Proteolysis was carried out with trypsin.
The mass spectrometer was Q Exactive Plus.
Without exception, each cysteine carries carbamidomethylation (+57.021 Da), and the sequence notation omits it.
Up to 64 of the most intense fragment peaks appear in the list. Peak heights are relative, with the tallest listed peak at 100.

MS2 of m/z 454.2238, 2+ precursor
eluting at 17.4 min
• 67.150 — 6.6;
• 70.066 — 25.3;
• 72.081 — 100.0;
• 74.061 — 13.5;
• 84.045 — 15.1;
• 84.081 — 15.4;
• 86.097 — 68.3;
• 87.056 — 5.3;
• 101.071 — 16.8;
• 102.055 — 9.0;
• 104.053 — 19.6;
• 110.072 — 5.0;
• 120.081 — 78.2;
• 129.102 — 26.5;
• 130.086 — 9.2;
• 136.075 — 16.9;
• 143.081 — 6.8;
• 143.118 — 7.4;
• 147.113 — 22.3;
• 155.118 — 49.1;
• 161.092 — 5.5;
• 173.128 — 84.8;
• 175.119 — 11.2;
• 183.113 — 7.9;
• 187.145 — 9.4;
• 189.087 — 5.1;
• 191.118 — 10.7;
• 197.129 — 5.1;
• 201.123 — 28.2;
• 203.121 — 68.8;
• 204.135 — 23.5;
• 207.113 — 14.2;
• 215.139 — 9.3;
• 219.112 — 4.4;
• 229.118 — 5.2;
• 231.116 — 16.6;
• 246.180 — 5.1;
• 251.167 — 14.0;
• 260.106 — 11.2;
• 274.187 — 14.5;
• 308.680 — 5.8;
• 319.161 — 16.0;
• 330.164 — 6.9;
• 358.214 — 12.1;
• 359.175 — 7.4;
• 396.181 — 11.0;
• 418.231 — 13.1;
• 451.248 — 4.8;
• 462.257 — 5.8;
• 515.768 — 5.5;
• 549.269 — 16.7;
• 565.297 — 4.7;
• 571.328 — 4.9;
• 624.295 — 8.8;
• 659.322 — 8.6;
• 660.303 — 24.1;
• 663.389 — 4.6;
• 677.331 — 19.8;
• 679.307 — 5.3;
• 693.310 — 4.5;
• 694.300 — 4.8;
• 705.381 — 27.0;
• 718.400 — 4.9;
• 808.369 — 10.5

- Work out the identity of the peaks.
  72.08 (immonium V) | 203.12 (a2) | 129.10 (y1-H2O) | 660.30 (y6-NH3) | 204.14 (y2) | 147.11 (y1) | 677.33 (y6) | 104.05 (immonium M) | 101.07 (immonium Q) | 549.27 (y5) | 231.12 (b2) | 319.16 (y3) | 84.08 (immonium K-NH3) | 84.05 (immonium Q-NH3) | 418.23 (y4) | 808.37 (y7) | 130.09 (y1-NH3) | 659.32 (y6-H2O) | 359.18 (b3) | 330.16 (y6-H2O^2+)

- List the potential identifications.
  VMQMVDGK (prob. 99%)

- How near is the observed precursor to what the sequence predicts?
  By calculation the m/z is 454.2224, which means an error of +3.0 ppm.

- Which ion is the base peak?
  Identity of m/z 72.081: immonium V - the immonium ion of valine.

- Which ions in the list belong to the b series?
  b2 and b3.